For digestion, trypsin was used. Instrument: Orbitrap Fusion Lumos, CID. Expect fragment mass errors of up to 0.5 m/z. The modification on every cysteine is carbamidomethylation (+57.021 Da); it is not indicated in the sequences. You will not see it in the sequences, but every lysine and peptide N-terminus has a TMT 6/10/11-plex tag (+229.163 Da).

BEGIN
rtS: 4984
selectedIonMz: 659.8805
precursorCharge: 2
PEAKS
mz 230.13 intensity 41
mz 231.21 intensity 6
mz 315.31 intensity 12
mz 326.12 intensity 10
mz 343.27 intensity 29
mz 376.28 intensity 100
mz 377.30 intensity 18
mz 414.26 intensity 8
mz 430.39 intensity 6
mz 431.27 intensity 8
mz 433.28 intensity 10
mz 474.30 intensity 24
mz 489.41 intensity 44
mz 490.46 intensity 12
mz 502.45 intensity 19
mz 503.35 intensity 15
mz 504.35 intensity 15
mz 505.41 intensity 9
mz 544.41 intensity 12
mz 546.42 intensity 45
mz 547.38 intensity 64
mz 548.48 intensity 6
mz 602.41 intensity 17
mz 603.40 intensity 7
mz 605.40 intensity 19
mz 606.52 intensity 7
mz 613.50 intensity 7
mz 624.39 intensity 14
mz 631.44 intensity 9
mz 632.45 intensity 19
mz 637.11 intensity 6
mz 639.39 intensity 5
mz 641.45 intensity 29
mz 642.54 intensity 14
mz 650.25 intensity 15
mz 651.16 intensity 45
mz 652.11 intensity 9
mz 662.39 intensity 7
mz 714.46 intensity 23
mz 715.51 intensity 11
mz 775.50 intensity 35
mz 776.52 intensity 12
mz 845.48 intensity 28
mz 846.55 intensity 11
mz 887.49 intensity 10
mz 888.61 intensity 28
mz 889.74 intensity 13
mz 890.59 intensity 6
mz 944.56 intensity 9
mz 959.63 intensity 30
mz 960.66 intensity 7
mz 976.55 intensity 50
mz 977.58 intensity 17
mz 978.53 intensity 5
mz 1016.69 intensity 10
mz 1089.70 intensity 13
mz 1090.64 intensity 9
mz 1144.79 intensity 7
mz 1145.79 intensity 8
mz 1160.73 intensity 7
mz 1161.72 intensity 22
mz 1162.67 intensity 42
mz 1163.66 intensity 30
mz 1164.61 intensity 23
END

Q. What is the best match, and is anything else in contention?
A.
- LMMGLLAGQR (0.99)

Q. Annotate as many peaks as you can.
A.
- y4, 431.27
- y5, 544.41
- y7, 714.46
- y8, 845.48
- y9, 976.55
- b1, 343.27
- b2, 474.30
- b3, 605.40
- b4, 662.39
- b5, 775.50
- b6, 888.61
- b7, 959.63
- b8, 1016.69
- b9, 1144.79
- y4-NH3, 414.26
- y6-H2O, 639.39
- a1, 315.31
- precursor-H2O^2, 651.16
- b3 iso1, 606.52
- y7 iso1, 715.51
- b5 iso1, 776.52
- y8 iso1, 846.55
- b6 iso1, 889.74
- b7 iso1, 960.66
- y9 iso1, 977.58

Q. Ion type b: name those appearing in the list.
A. b1, b2, b3, b4, b5, b6, b7, b8 and b9.